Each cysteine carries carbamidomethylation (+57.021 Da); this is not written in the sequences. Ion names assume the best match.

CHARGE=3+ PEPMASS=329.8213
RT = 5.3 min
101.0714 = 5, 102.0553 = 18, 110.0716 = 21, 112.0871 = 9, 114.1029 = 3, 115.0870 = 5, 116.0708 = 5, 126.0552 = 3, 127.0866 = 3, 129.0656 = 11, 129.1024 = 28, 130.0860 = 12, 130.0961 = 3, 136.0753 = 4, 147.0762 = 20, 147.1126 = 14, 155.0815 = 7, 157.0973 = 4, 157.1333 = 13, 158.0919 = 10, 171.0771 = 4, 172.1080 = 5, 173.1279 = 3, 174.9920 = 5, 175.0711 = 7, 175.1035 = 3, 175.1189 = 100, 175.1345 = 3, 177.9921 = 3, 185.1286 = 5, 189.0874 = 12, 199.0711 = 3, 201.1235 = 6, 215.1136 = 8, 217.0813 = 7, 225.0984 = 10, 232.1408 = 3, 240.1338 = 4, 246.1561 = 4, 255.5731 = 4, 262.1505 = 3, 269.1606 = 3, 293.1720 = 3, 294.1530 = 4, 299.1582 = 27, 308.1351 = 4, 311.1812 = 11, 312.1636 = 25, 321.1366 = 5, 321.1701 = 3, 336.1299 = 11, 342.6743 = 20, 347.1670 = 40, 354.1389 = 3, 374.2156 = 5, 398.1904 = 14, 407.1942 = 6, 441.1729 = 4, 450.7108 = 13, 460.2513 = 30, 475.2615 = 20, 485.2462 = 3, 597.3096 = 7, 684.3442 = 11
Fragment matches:
imm E: 102.0553
imm H: 110.0716
imm R-NH3: 112.0871
a2: 147.0762
y1-NH3: 158.0919
b2: 175.0711
y1: 175.1189
int. SE-CO: 189.0874
int. SE-H2O: 199.0711
int. SE: 217.0813
int. SH: 225.0984
y5++: 299.1582
int. ESH-H2O: 336.1299
y6++: 342.6743
y3: 347.1670
int. ESH: 354.1389
y7-H2O++: 398.1904
y7++: 407.1942
int. SESH: 441.1729
y8++: 450.7108
y4: 460.2513
y5: 597.3096
y6: 684.3442
Potential peptides:
1. SSESHIGDR (prob. 99%)
Elemental formula: C38H62N14O17
Precursor error: +0.3 ppm
Protein: Pectate lyase (AXG93_1154s1580, A0A176WT29)
Protein positions: 198-206
Neutral mass: 986.442 Da
Order not fixed by the main ion series: G7-D8

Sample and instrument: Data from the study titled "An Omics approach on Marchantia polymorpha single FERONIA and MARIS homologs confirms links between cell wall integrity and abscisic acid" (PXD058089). Species sampled: Marchantia polymorpha. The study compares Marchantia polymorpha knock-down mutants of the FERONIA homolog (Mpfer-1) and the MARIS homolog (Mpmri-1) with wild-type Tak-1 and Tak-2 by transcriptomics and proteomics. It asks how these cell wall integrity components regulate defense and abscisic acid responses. Conditions of this sample: run type: fraction series; material: thallus with rhizoids; pooled conditions: Tak-1, Tak-2, Mpfer-1, Mpmri-1; extract: strong cation exchange fractionation; fraction: SCX fraction 7. Proteins were digested with trypsin. Spectra from Q Exactive Plus, fragmentation method HCD.